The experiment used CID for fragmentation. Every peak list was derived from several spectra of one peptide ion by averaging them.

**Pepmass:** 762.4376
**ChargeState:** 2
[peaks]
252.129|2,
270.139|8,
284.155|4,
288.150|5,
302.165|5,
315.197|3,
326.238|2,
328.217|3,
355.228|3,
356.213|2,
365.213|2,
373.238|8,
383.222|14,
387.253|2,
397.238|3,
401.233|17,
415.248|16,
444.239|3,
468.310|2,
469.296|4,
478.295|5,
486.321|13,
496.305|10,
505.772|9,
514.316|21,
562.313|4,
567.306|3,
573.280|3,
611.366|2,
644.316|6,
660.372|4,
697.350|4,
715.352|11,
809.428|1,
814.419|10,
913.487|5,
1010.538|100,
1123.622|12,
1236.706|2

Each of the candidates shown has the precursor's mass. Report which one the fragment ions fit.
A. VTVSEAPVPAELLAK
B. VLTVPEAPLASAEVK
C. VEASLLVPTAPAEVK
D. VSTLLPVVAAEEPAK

Option D. b and y ions with a match: 1 for A, 0 for B, 0 for C and 16 for D.

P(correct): 0.99
Ions assigned: 315.197 [y3 +PAK], 444.239 [y4 +E], 573.280 [y5 +E], 644.316 [y6 +A], 715.352 [y7 +A], 814.419 [y8 +V], 913.487 [y9 +V], 1010.538 [y10 +P], 505.772 [y10(2+)], 1123.622 [y11 +L], 562.313 [y11(2+)], 1236.706 [y12 +L], 288.150 [b3 +VST], 401.233 [b4 +L], 514.316 [b5 +L], 611.366 [b6 +P], 660.372 [y13-18(2+)], 270.139 [b3-18], 383.222 [b4-18], 496.305 [b5-18], 373.238 [a4], 486.321 [a5], 284.155 [internal-STL-18], 302.165 [internal-STL], 328.217 [internal-TLL], 415.248 [internal-STLL], 567.306 [internal-PVVAAE]